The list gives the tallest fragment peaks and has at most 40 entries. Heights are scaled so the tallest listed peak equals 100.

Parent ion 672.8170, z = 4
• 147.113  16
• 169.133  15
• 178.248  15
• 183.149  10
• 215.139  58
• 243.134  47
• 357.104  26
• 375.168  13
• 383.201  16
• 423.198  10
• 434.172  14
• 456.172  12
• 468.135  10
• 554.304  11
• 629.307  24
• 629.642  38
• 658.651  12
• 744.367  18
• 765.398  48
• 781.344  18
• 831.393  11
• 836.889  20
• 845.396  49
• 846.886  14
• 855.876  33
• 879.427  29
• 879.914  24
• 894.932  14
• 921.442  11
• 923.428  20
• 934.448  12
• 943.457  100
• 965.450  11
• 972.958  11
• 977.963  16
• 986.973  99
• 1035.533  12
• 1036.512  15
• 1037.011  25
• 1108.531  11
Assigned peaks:
147.113 → y1
554.304 → y4
765.398 → y6
383.201 → y6(2+)
879.427 → y7
1035.533 → y9
845.396 → y15(2+)
894.932 → y16(2+)
943.457 → y17(2+)
986.973 → y18(2+)
1036.512 → y19(2+)
1108.531 → y21(2+)
243.134 → b2
836.889 → y15-17(2+)
934.448 → y17-18(2+)
977.963 → y18-18(2+)
215.139 → a2
375.168 → internal PNY
1037.011 → y19(2+) M+1
ID: IEDDGSVSPVSDISTLGVNPNYLMK with a potassium ion in place of a proton (+37.956 Da); the site is not settled (fairly high)
Precursor neutral mass: 2687.239 Da

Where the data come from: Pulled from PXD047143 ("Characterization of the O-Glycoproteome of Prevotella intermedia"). Taxonomy: Prevotella intermedia ATCC 25611 = DSM 20706. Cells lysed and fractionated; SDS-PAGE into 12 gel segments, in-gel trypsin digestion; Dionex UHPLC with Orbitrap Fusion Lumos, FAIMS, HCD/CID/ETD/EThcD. Recorded for this sample: strain: ATCC 25611. Proteins were subjected to digestion with trypsin. Instrument = Orbitrap Fusion Lumos.